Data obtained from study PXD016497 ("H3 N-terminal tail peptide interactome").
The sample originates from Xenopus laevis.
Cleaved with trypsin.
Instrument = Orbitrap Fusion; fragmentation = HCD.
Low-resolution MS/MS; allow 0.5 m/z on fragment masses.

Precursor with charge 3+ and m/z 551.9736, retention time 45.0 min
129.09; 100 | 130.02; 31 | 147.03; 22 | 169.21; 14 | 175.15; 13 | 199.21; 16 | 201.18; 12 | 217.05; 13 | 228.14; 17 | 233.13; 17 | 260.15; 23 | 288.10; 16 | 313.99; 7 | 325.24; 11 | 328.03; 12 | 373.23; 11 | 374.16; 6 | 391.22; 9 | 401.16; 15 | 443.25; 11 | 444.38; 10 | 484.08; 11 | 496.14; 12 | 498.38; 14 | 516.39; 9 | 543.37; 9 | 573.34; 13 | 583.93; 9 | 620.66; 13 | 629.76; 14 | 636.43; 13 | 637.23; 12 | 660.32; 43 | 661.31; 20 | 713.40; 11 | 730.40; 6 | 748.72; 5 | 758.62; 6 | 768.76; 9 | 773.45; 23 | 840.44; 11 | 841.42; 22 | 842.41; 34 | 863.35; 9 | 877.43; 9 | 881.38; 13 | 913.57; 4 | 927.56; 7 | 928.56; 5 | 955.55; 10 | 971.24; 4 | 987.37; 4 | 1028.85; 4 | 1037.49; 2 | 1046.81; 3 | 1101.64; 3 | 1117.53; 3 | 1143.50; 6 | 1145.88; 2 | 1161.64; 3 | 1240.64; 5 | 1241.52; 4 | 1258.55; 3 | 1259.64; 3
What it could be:
1) VKPAPDDGTLSEALLK	firm, 99%
Formula: C73H124N18O25; Calculated mass: 1652.8985 Da; Mass error: +0.3 ppm; Intensity explained: 43%; Bonds covered: 10 of 15; Order not fixed by the main ion series: V1-K2, D6-T9, E12-A13
Assignments: y1 at 147.03; y2 at 260.15; y3 at 373.23; y5 at 573.34; y6 at 660.32; y7 at 773.45; y11 at 1161.64; y12 at 1258.55; y12++ at 629.76; b2 at 228.14; b3 at 325.24; b9 at 881.38; y1-H2O at 129.09; y9-H2O at 913.57; y11-H2O at 1143.50; y12-H2O at 1240.64; b9-H2O at 863.35; y6 13C at 661.31; y12-H2O 13C at 1241.52; y12 13C at 1259.64